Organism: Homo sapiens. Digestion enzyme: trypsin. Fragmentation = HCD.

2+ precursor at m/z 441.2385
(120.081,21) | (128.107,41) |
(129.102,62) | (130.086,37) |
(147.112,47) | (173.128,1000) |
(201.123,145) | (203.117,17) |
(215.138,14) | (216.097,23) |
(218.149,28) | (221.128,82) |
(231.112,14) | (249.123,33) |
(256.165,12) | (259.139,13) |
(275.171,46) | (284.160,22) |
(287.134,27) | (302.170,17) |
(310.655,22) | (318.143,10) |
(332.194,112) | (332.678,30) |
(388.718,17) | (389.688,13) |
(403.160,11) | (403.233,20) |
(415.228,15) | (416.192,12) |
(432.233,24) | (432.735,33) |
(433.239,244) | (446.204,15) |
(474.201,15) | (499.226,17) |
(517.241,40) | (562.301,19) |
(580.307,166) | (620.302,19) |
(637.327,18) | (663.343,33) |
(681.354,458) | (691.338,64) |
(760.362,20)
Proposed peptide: SLTFTGGAK (secure)
PTMs: none
Elemental formula: C39H64N10O13
Monoisotopic mass: 880.4654 Da
Precursor mass error: -3.4 ppm
Share of listed intensity explained: 86%
Bond coverage: 7 of 8
Protein: Ras association domain-containing protein 8 (RASSF8, Q8NHQ8)
Protein positions: 129-137
Protein's organism: Homo sapiens
Interpreted peaks: 120.08 imm F, 129.10 y1-H2O, 130.09 y1-NH3, 147.11 y1, 173.13 a2, 201.12 b2, 215.14 LT internal, 216.10 TGG internal, 218.15 y2, 221.13 TF-CO internal, 231.11 TF-H2O internal, 249.12 TF internal, 275.17 y3, 284.16 b3-H2O, 287.13 TGGA internal, 302.17 b3, 332.19 y4, 388.72 y8-H2O^2, 415.23 y5-H2O, 432.23 parent-H2O^2, 433.24 y5, 562.30 y6-H2O, 580.31 y6, 663.34 y7-H2O, 681.35 y7